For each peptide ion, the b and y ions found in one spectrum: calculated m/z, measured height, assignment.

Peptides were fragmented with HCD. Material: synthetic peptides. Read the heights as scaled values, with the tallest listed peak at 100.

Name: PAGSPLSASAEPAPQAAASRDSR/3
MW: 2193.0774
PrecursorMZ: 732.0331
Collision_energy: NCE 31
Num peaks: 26
169.097 18 b2
175.119 2 y1
226.119 15 b3
262.151 55 y2
313.151 40 b4
410.203 3 b5
523.287 5 b6
529.771 4 y10^2
610.320 3 b7
613.815 31 y12^2
678.337 7 y13^2
681.357 2 b8
713.855 12 y14^2
757.371 33 y15^2
768.389 1 b9
792.890 25 y16^2
836.406 46 y17^2
892.948 15 y18^2
941.474 100 y19^2
966.974 8 b21^2
968.468 5 b11
984.990 7 y20^2
1013.501 31 y21^2
1049.020 17 y22^2
1058.534 1 y10
1226.624 2 y12

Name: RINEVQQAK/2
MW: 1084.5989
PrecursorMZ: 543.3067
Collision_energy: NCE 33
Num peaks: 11
147.113 55 y1
218.150 46 y2
306.677 11 b5^2
346.208 9 y3
370.706 18 b6^2
474.267 17 y4
513.278 43 b4
612.346 66 b5
740.405 100 b6
868.464 67 b7
939.501 36 b8

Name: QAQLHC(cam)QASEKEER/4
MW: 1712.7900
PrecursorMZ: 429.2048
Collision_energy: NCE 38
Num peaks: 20
175.119 55 y1
200.103 22 b2
281.153 13 y4^2
304.162 88 y2
328.162 2 b3
345.674 2 y5^2
389.190 15 y6^2
425.191 37 y10^3
433.204 100 y3
462.886 1 y11^3
561.299 77 y4
568.754 19 y9^2
637.283 20 y10^2
690.342 28 y5
693.825 1 y11^2
738.335 10 b6
777.374 46 y6
848.411 35 y7
976.469 10 y8
1136.500 15 y9

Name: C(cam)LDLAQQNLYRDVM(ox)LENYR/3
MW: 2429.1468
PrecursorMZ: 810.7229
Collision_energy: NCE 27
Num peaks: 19
274.122 17 b2
389.149 39 b3
452.225 1 y3
502.233 6 b4
573.270 5 b5
606.296 3 y9^2
687.827 7 y10^2
688.343 2 b11^2
744.369 5 y11^2
745.856 3 b12^2
801.391 20 y12^2
841.387 5 y6
865.420 22 y13^2
929.449 42 y14^2
940.456 2 y7
964.968 75 y15^2
1021.510 31 y16^2
1079.023 100 y17^2
1135.565 7 y18^2

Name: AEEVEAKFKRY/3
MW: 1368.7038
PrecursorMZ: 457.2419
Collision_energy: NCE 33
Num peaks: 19
182.081 34 y1
201.087 68 b2
307.176 2 y4^2
330.130 9 b3
338.182 19 y2
371.224 17 y5^2
406.742 60 y6^2
429.198 3 b4
466.277 32 y3
471.264 50 y7^2
520.798 79 y8^2
558.241 1 b5
585.319 100 y9^2
613.346 95 y4
649.841 45 y10^2
741.441 46 y5
812.478 64 y6
941.520 49 y7
1040.589 8 y8

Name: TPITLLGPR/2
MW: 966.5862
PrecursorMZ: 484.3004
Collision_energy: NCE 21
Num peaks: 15
199.108 30 b2
272.172 9 y2
312.192 32 b3
329.193 64 y3
385.250 21 y7^2
413.239 19 b4
433.777 100 y8^2
442.277 48 y4
526.324 20 b5
555.361 38 y5
639.408 23 b6
656.409 80 y6
696.429 4 b7
769.493 48 y7
866.546 4 y8

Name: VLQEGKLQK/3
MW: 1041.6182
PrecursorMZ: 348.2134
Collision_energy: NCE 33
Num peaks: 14
147.113 100 y1
213.160 22 b2
258.679 5 y4^2
275.171 59 y2
287.190 24 y5^2
341.218 3 b3
351.711 3 y6^2
388.255 100 y3
415.740 8 y7^2
472.282 8 y8^2
516.350 15 y4
573.372 86 y5
702.414 97 y6
830.473 14 y7

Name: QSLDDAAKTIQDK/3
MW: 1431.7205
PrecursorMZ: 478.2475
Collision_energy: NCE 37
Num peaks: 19
147.113 43 y1
216.098 5 b2
262.140 55 y2
366.716 16 y6^2
390.198 41 y3
402.235 10 y7^2
437.753 33 y8^2
495.267 27 y9^2
503.282 36 y4
552.780 48 y10^2
604.330 100 y5
609.322 10 y11^2
652.838 3 y12^2
701.310 1 b7
732.425 44 y6
803.462 29 y7
874.499 12 y8
989.526 7 y9
1104.553 7 y10

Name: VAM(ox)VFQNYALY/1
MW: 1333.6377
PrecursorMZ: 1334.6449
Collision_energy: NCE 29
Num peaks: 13
171.113 2 b2
295.165 5 y2
318.148 100 b3
417.217 55 b4
529.266 7 y4
564.285 46 b5
692.344 39 b6
771.367 10 y6
806.387 37 b7
918.436 4 y7
969.450 59 b8
1040.487 31 b9
1153.571 12 b10

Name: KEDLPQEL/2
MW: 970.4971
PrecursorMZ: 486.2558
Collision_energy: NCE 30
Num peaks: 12
132.102 35 y1
258.145 10 b2
261.145 6 y2
292.158 4 b5^2
356.187 4 b6^2
373.172 7 b3
389.203 3 y3
420.709 4 b7^2
486.256 100 y4
583.309 13 b5
711.367 44 b6
840.410 28 b7

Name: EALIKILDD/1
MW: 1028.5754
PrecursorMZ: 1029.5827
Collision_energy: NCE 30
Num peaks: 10
201.087 24 b2
314.171 100 b3
427.255 46 b4
555.350 16 b5
603.335 32 y5
668.434 87 b6
716.419 9 y6
781.518 23 b7
829.503 3 y7
896.545 13 b8

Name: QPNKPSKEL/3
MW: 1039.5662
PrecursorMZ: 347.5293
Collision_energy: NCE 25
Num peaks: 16
132.102 14 y1
226.119 28 b2
261.145 2 y2
287.166 46 y5^2
351.213 12 y6^2
389.239 12 y3
390.722 6 b7^2
408.235 11 y7^2
455.243 100 b8^2
456.761 12 y8^2
476.271 30 y4
565.309 1 b5
573.324 51 y5
652.341 2 b6
701.419 2 y6
815.462 2 y7

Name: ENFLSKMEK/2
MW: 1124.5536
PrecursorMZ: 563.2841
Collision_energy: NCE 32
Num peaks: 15
147.113 56 y1
244.093 61 b2
276.155 15 y2
368.207 7 y6^2
391.161 24 b3
407.196 32 y3
441.741 19 y7^2
498.763 17 y8^2
504.245 7 b4
535.291 24 y4
591.277 2 b5
622.323 100 y5
735.407 66 y6
882.475 48 y7
996.518 6 y8

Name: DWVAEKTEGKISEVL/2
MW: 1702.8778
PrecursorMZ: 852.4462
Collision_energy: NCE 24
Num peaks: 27
132.102 4 y1
231.170 19 y2
302.114 100 b2
360.213 4 y3
401.182 54 b3
447.245 7 y4
472.219 22 b4
560.329 5 y5
601.262 21 b5
629.327 24 b11^2
652.359 13 y12^2
672.843 6 b12^2
701.893 18 y13^2
737.365 46 b13^2
745.445 13 y7
786.899 100 b14^2
794.933 30 y14^2
874.488 7 y8
959.447 19 b8
975.536 15 y9
1016.468 5 b9
1103.631 15 y10
1144.563 12 b10
1232.673 9 y11
1257.647 14 b11
1303.710 16 y12
1344.679 4 b12